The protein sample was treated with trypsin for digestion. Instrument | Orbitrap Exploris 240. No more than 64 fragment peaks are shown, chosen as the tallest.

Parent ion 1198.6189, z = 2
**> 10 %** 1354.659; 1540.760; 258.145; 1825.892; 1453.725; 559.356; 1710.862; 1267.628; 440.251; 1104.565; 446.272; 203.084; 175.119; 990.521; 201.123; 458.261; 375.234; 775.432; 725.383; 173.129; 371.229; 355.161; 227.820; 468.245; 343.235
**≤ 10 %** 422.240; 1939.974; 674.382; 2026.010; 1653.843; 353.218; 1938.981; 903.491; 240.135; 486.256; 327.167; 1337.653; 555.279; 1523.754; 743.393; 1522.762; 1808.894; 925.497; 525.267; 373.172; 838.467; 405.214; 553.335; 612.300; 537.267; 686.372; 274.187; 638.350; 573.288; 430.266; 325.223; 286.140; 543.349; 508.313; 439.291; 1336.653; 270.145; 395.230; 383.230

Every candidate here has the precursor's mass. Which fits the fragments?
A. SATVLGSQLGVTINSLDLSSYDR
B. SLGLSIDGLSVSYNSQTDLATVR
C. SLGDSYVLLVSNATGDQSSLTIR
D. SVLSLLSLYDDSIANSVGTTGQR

Option B: SLGLSIDGLSVSYNSQTDLATVR. b and y ions that find a matching peak: 1 for A, 25 for B, 4 for C and 1 for D.

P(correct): 99%
Fragment ions: 173.129 (a2) | 175.119 (y1) | 201.123 (b2) | 240.135 (b3-H2O) | 258.145 (b3) | 274.187 (y2) | 286.140 (IDG internal) | 343.235 (a4) | 353.218 (b4-H2O) | 371.229 (b4) | 373.172 (SIDG internal) | 375.234 (y3) | 430.266 (a5) | 440.251 (b5-H2O) | 446.272 (y4) | 458.261 (b5) | 553.335 (b6-H2O) | 559.356 (y5) | 674.382 (y6) | 686.372 (b7) | 725.383 (b8-H2O) | 743.393 (b8) | 775.432 (y7) | 838.467 (b9-H2O) | 903.491 (y8) | 925.497 (b10-H2O) | 990.521 (y9) | 1104.565 (y10) | 1267.628 (y11) | 1336.653 (y12-H2O) | 1337.653 (y12-H2O isotope) | 1354.659 (y12) | 1453.725 (y13) | 1522.762 (y14-H2O) | 1523.754 (y14-H2O isotope) | 1540.760 (y14) | 1653.843 (y15) | 1710.862 (y16) | 1825.892 (y17) | 1938.981 (y18) | 1939.974 (y18 isotope) | 2026.010 (y19)